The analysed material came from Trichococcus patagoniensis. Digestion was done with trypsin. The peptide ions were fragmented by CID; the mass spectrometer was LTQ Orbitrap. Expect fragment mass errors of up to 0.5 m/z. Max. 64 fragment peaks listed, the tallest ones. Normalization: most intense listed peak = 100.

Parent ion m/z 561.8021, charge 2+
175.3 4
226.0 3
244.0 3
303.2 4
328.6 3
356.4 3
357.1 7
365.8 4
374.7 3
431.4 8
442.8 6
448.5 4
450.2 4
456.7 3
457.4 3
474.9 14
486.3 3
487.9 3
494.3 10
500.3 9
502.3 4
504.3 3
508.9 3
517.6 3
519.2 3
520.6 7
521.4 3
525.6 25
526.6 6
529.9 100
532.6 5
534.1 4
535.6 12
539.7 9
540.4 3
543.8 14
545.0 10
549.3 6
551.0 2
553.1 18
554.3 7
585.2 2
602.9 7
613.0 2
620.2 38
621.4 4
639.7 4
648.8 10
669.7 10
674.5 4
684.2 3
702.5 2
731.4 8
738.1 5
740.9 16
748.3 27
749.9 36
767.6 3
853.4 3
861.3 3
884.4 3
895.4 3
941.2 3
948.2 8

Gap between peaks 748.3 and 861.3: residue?
It works out to 113.0, which fits leucine or isoleucine (L/I) (residue mass 113.1).

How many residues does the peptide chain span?
10 residues long.

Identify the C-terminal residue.
That is arginine (R).

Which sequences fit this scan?
SSSIQGIM(+15.99)KR (confident)

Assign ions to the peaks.
244.0 is b3-H2O, 357.1 is b4-H2O, 431.4 is y7++, 450.2 is y3, 474.9 is y8++ or b9++, 620.2 is y5, 748.3 is y6, 861.3 is y7

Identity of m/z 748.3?
At m/z 748.3: y6, corresponding to the last 6 residues (QGIMKR), charge 1+.